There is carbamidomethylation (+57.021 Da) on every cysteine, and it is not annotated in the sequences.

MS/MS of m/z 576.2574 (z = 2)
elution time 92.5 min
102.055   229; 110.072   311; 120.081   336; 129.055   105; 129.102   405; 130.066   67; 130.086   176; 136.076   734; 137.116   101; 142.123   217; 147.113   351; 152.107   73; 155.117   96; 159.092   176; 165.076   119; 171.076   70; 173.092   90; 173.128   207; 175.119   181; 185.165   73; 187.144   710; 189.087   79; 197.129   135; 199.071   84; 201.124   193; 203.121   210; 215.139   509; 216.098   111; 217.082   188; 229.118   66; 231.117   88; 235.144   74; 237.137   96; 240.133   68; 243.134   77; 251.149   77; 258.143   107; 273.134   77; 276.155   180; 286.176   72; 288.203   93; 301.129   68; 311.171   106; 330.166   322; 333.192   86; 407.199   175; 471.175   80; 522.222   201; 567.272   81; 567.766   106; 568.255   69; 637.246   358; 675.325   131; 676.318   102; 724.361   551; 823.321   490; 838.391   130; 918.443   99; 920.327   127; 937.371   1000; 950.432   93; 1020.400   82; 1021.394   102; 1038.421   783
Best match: ITNWDDMEK
Reliability: 99%
Error: +3.3 ppm
Intensity explained: 51%
Measured neutral mass: 1150.500 Da
Residues the ladder does not order: none
Ion assignments:
y1 147.11
y2 276.16
y3 407.20
y4 522.22
y5 637.25
y6 823.32
y7 937.37
y8 1038.42
b2 215.14
y1-H2O 129.10
y1-NH3 130.09
y2-H2O 258.14
y8-H2O 1020.40
y8-NH3 1021.39
b2-H2O 197.13
b3-H2O 311.17
a2 187.14
int. TN 216.10
int. NW-CO 273.13
int. NW 301.13
imm(E) 102.06
imm(W) 159.09

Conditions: Species sampled: Homo sapiens. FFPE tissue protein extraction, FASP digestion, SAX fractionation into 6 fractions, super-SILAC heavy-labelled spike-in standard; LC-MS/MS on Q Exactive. Experimental condition: material: prostate tissue, FFPE radical prostatectomy; extract: whole cell protein extract, FASP digest; method: super-SILAC spike-in, SAX fractionation, Q Exactive. Ions fragmented via HCD.